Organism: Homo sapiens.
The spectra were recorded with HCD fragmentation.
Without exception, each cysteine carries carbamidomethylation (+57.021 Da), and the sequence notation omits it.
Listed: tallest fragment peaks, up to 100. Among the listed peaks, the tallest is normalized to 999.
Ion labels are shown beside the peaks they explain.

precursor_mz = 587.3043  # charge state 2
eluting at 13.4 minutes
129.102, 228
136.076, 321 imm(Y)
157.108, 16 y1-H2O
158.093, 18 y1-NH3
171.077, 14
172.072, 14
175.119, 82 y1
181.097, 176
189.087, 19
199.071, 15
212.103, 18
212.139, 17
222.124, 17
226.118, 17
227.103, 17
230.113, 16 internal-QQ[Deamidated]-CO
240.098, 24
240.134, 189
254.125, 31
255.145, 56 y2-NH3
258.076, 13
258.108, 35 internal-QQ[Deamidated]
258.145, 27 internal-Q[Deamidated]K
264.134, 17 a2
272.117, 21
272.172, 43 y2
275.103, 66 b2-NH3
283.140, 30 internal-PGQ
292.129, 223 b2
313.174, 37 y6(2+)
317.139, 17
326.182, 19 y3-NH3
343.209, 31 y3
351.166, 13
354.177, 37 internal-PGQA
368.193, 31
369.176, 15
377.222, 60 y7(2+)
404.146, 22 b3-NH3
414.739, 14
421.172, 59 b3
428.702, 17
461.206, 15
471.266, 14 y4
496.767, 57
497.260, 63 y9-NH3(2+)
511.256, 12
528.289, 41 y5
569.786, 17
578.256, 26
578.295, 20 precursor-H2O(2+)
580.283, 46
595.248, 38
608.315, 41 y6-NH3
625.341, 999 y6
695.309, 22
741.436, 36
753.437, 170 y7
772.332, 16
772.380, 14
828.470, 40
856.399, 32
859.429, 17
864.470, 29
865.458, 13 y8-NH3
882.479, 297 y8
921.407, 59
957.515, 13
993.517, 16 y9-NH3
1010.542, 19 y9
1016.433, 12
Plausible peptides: {"YQQ[Deamidated]KPGQAPR": "99%"}
PTMs: deamidation on Q3
Monoisotopic mass: 1172.5938 Da
Share of listed intensity explained: 67%